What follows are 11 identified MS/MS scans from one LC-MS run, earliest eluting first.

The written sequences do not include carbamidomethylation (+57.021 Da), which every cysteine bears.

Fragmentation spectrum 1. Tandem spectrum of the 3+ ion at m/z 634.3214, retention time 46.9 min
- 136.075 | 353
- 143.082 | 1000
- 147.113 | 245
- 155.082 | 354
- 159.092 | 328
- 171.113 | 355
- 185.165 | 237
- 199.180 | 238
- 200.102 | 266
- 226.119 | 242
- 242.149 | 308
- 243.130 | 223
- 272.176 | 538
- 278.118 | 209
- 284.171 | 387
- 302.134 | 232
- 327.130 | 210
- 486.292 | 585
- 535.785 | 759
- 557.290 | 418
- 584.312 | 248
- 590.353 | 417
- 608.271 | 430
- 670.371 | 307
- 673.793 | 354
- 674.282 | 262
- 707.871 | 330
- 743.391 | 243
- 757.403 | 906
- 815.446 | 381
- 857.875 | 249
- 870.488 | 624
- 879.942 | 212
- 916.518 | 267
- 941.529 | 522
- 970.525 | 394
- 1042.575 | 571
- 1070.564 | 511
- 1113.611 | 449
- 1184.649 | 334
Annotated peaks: y1 = 147.113, y2 = 284.171, y4 = 557.290, y5 = 670.371, y6 = 757.403, y7 = 870.488, y8 = 941.529, y9 = 1042.575, y10 = 1113.611, y11 = 1184.649, y13(2+) = 707.871, y14(2+) = 743.391, y17(2+) = 879.942, b2 = 143.082, b3 = 200.102, y11-17(2+) = 584.312, int. ATE = 302.134
Potential peptides:
1. AAGN[Deamidated]TATEAATALSICLHK (probable)

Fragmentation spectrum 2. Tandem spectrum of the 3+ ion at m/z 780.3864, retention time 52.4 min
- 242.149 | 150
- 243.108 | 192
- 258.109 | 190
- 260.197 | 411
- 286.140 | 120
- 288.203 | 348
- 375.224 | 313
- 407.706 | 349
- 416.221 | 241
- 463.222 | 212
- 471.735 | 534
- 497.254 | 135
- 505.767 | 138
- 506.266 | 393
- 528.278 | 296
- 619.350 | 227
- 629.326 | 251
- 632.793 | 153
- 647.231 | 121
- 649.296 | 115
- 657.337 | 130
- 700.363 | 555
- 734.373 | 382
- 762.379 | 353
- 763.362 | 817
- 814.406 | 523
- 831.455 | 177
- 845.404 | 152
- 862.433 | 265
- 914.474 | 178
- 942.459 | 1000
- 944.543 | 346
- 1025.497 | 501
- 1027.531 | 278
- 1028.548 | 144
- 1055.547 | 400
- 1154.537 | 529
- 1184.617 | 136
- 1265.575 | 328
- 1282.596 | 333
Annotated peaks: y2 = 260.197, y3 = 375.224, y4 = 506.266, y5 = 619.350, y6 = 734.373, y7 = 862.433, y8 = 1025.497, y9 = 1154.537, y10 = 1282.596, y12(2+) = 762.379, b4 = 528.278, b5 = 629.326, b6 = 700.363, b7 = 814.406, b7(2+) = 407.706, b8 = 942.459, b8(2+) = 471.735, b9 = 1055.547, y7-17 = 845.404, y10-17 = 1265.575, y10-18(2+) = 632.793, b8-17(2+) = 463.222, a8 = 914.474, int. QL = 242.149, int. NQ = 243.108, int. QE = 258.109
Potential peptides:
1. LREETANQLQEYQDLMDIK selected as M+2 (secure)

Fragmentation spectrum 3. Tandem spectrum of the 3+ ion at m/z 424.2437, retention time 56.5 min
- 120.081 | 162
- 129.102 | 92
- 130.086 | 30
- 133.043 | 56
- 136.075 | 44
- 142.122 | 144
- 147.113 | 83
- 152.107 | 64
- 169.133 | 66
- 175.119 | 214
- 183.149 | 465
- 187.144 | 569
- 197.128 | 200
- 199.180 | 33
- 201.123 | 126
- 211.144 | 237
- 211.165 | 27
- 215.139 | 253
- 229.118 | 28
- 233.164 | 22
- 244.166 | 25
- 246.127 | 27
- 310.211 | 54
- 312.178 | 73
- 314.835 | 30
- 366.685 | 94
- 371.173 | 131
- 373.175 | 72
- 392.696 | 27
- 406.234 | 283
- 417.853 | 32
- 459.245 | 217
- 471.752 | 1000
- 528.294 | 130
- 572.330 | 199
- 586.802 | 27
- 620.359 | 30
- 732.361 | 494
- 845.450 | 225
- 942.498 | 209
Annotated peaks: y1 = 175.119, y2 = 312.178, y3 = 459.245, y4 = 572.330, y5 = 732.361, y5(2+) = 366.685, y6 = 845.450, y7 = 942.498, y7(2+) = 471.752, y7(3+) = 314.835, y8(2+) = 528.294, b2 = 215.139, b2-18 = 197.128, b3-18 = 310.211, a2 = 187.144, int. LP-28 = 183.149, int. LP = 211.144, int. PLC = 371.173, immonium F = 120.081, immonium C(cam) = 133.043
Potential peptides:
1. LTLPLCIFHR selected as M+1 (secure)

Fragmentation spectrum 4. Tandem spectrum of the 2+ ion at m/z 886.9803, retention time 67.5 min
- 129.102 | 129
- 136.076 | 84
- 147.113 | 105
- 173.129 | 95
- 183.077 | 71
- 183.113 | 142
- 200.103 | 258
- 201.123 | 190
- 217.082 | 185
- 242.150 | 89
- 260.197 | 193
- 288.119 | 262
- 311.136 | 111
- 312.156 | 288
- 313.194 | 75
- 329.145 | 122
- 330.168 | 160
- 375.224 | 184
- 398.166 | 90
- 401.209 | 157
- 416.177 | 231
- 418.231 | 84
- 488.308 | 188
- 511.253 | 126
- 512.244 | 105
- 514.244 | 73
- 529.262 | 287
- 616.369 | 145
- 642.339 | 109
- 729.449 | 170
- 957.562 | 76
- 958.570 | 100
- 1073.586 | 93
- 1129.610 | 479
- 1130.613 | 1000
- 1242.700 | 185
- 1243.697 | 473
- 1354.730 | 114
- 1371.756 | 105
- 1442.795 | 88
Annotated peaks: y1 = 147.113, y2 = 260.197, y3 = 375.224, y4 = 488.308, y5 = 616.369, y6 = 729.449, y8 = 957.562, y10 = 1129.610, y11 = 1242.700, b2 = 201.123, b3 = 330.168, b5 = 529.262, y1-18 = 129.102, b2-18 = 183.113, b3-18 = 312.156, b5-18 = 511.253, a2 = 173.129, int. AQ = 200.103, int. SE = 217.082, int. QI = 242.150, int. SEA = 288.119, int. EAQ-18 = 311.136, int. EAQ = 329.145, int. SEAQ = 416.177, y8 M+1 = 958.570, y10 M+1 = 1130.613, y11 M+1 = 1243.697
Potential peptides:
1. ISEAQIGDEVLQLDLK selected as M+2 (secure)

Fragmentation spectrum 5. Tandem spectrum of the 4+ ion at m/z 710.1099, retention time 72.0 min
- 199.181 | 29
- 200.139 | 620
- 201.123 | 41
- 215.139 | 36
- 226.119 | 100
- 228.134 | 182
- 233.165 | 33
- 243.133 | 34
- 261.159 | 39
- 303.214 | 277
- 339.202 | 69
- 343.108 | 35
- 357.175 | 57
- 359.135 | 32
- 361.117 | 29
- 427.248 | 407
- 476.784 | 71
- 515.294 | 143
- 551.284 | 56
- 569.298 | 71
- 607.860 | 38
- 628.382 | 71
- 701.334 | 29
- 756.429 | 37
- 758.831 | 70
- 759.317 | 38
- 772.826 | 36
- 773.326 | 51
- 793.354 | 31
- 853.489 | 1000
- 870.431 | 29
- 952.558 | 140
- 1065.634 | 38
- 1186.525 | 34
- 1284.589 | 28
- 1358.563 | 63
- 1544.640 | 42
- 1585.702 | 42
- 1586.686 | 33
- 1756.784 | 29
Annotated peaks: y2 = 303.214, y4 = 515.294, y5 = 628.382, y6 = 756.429, y7 = 853.489, y7(2+) = 427.248, y8 = 952.558, y8(2+) = 476.784, y9 = 1065.634, y22(3+) = 870.431, b2 = 228.134, b3 = 357.175, b6 = 701.334, b11 = 1284.589, b14 = 1585.702, b14(2+) = 793.354, a2 = 200.139, int. IE-28 = 215.139, int. PQ = 226.119, int. IE = 243.133, int. PQI = 339.202, int. ECA-18 = 343.108, int. N[Deamidated]GW = 359.135, int. ECA = 361.117, int. PQIPD = 551.284
Potential peptides:
1. NIECAIIDHAFEN[Deamidated]GWIVPQIPDKR selected as M+1 (probable)

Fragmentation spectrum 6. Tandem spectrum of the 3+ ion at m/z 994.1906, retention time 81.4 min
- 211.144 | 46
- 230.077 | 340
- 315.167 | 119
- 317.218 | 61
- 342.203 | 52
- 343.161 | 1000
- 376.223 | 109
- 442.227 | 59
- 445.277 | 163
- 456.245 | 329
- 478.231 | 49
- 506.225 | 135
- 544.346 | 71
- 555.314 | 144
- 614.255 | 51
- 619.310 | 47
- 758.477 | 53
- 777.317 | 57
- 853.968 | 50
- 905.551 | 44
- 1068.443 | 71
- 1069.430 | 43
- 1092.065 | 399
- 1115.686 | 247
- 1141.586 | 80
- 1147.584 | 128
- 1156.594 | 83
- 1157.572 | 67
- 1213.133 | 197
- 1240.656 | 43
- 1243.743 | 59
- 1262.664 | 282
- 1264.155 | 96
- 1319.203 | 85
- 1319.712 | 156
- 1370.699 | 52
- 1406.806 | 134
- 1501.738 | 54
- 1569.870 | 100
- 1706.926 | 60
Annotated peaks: y3 = 317.218, y5 = 445.277, y6 = 544.346, y8 = 758.477, y9 = 905.551, y11 = 1115.686, y12 = 1243.743, y13 = 1406.806, y14 = 1569.870, y15 = 1706.926, y15(2+) = 853.968, y19(2+) = 1092.065, y20(2+) = 1156.594, y21(2+) = 1213.133, y22(2+) = 1262.664, y23(2+) = 1319.203, b2 = 230.077, b3 = 343.161, b4 = 456.245, b5 = 555.314, y20-18(2+) = 1147.584, a3 = 315.167, int. PL = 211.144, int. DLI = 342.203, int. PSEYH = 614.255, int. PSEYHY = 777.317, y23(2+) M+1 = 1319.712
Potential peptides:
1. NDLIVLEPSEYHYYQPLFTLVGAGIK selected as M+1 (secure)

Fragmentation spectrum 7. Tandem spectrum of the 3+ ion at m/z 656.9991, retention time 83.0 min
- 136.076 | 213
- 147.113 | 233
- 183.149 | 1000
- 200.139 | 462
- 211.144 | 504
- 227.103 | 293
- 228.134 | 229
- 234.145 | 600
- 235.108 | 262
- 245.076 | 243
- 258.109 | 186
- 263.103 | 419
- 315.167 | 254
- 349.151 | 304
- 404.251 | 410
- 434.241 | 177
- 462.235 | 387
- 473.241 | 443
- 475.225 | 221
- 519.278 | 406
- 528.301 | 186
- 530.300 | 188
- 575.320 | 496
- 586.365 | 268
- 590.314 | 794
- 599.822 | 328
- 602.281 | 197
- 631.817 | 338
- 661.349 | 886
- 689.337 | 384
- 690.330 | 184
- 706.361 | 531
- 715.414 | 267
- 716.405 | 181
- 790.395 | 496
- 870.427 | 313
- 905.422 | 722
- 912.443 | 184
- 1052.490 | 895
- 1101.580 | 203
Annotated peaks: y1 = 147.113, y2 = 234.145, y4 = 404.251, y5 = 519.278, y6 = 590.314, y7 = 661.349, y8 = 790.395, y9 = 905.422, y10 = 1052.490, y12(2+) = 631.817, b2 = 235.108, b3 = 349.151, b4 = 462.235, b5 = 575.320, b6 = 706.361, b6-17 = 689.337, a4 = 434.241, int. PI-28 = 183.149, int. NL-28 = 200.139, int. PI = 211.144, int. NL = 228.134, int. DE = 245.076, int. AAD = 258.109, int. FD = 263.103, int. SNL = 315.167, int. PIFD = 473.241, int. PIFDE = 602.281
Potential peptides:
1. FSNLLMPIFDEAADAVSK selected as M+1 (secure)

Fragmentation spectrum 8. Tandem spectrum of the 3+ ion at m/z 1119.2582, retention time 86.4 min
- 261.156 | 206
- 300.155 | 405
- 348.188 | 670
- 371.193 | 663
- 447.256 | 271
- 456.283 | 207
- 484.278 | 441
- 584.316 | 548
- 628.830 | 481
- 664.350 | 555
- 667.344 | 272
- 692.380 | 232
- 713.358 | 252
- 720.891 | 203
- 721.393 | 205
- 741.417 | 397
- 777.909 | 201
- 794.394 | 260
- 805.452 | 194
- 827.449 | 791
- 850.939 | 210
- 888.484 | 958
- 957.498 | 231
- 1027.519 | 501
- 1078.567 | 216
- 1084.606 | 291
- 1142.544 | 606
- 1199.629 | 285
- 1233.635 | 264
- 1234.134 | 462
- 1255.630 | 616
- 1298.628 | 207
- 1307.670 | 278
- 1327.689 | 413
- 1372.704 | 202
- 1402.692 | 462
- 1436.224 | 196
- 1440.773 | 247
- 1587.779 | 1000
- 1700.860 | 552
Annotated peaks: y2 = 261.156, y3 = 348.188, y4 = 447.256, y5 = 584.316, y6 = 713.358, y9 = 1027.519, y10 = 1142.544, y11 = 1255.630, y12 = 1402.692, y14 = 1587.779, y14(2+) = 794.394, y15 = 1700.860, y15(2+) = 850.939, y17(2+) = 957.498, y23(2+) = 1233.635, b3 = 300.155, b4 = 371.193, b5 = 484.278, b7 = 741.417, b8 = 888.484, b10 = 1084.606, b11 = 1199.629, b12(2+) = 628.830, b13 = 1327.689, b13(2+) = 664.350, b14 = 1440.773, b14(2+) = 720.891, b15(2+) = 777.909, b16(2+) = 827.449, a5 = 456.283, b14(2+) M+1 = 721.393, y23(2+) M+1 = 1234.134
Potential peptides:
1. ALDALKEFPVDGALNVLGQFLDSNLEHVSNK selected as M+2 (secure)

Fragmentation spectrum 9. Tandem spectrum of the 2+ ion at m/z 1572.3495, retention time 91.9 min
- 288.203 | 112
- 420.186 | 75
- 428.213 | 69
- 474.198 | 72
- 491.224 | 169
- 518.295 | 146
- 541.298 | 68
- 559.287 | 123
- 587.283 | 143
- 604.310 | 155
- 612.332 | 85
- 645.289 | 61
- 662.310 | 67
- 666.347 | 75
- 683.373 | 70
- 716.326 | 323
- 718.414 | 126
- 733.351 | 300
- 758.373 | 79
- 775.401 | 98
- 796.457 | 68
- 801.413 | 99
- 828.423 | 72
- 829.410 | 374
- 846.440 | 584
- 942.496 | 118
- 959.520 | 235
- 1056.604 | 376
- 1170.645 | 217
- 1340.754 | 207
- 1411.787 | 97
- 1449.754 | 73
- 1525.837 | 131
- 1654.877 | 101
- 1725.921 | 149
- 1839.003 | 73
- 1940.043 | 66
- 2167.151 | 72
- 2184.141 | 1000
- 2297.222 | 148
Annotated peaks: y2 = 288.203, y4 = 518.295, y6 = 718.414, y9 = 1056.604, y10 = 1170.645, y12 = 1340.754, y13 = 1411.787, y14 = 1525.837, y15 = 1654.877, y16 = 1725.921, y17 = 1839.003, y18 = 1940.043, b4 = 420.186, b5 = 491.224, b6 = 604.310, b7 = 733.351, b8 = 846.440, b9 = 959.520, b21 = 2184.141, b22 = 2297.222, y20-17 = 2167.151, b5-17 = 474.198, b6-17 = 587.283, b7-17 = 716.326, b8-18 = 828.423, b8-17 = 829.410, b9-17 = 942.496, int. NALE = 428.213
Potential peptides:
1. AYANALEIIPFTLAENAGLNPIQTVTELR selected as M+1 (secure)

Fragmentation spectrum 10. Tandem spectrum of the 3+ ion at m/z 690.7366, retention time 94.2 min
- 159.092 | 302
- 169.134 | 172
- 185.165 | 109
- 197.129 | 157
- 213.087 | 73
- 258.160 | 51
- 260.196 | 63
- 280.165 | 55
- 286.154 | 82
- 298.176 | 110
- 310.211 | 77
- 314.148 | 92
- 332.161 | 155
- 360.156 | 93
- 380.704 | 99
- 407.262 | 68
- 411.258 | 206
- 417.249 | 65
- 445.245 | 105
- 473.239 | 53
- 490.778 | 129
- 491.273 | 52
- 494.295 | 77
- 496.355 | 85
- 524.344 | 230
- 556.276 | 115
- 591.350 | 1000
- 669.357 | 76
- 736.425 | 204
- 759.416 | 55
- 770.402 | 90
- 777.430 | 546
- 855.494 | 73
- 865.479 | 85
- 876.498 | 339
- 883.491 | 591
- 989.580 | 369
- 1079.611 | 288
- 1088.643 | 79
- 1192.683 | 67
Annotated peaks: y2 = 260.196, y3 = 407.262, y4 = 494.295, y5 = 591.350, y6 = 777.430, y7 = 876.498, y8 = 989.580, y9 = 1088.643, b3 = 298.176, b4 = 411.258, b5 = 524.344, b7 = 736.425, b8 = 883.491, b10 = 1079.611, b11 = 1192.683, y6-18 = 759.416, y6-17(2+) = 380.704, b3-18 = 280.165, b8-18 = 865.479, a8 = 855.494, int. PV-28 = 169.134, int. PV = 197.129, int. PD = 213.087, int. VW-28 = 258.160, int. VW = 286.154, int. PVI = 310.211, int. PSF-18 = 314.148, int. PSF = 332.161, int. PDF = 360.156, int. PSFL = 445.245, int. LPDF = 473.239, int. PDFPV = 556.276, int. PDFPVI = 669.357, immonium W = 159.092
Potential peptides:
1. LPSLLPDFPVIVWPSFLK selected as M+2 (secure)

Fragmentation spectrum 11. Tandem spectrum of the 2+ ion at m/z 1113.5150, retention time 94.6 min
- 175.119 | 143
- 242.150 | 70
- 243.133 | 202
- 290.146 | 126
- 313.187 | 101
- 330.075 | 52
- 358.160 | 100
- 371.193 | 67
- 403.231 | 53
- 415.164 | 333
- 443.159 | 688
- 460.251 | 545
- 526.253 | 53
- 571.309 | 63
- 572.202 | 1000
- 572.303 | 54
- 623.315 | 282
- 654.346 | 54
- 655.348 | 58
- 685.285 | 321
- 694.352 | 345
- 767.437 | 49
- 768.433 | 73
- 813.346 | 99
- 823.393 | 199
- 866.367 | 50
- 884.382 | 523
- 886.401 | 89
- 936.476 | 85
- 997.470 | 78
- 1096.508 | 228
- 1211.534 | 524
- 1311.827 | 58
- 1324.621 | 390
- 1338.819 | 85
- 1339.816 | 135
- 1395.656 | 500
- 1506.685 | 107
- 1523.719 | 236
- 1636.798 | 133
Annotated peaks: y1 = 175.119, y2 = 290.146, y3 = 403.231, y4 = 460.251, y5 = 623.315, y6 = 694.352, y7 = 823.393, y8 = 936.476, y9 = 1096.508, y10 = 1211.534, y11 = 1324.621, y12 = 1395.656, y13 = 1523.719, y14 = 1636.798, y13-17 = 1506.685, b7-17 = 813.346, b8-17 = 884.382, int. LQ = 242.150, int. LE = 243.133, int. LQA = 313.187, int. DLE = 358.160, int. ELQ = 371.193
Potential peptides:
1. CADLELQALDCLEAYGLDR selected as M+1 (secure)

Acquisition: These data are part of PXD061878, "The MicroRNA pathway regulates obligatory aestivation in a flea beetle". Species sampled: Psylliodes chrysocephalus. Sample details: material: whole body, adult females (pool of 4). Proteins were proteolysed with trypsin. Fragmentation by HCD; spectra measured on Q Exactive.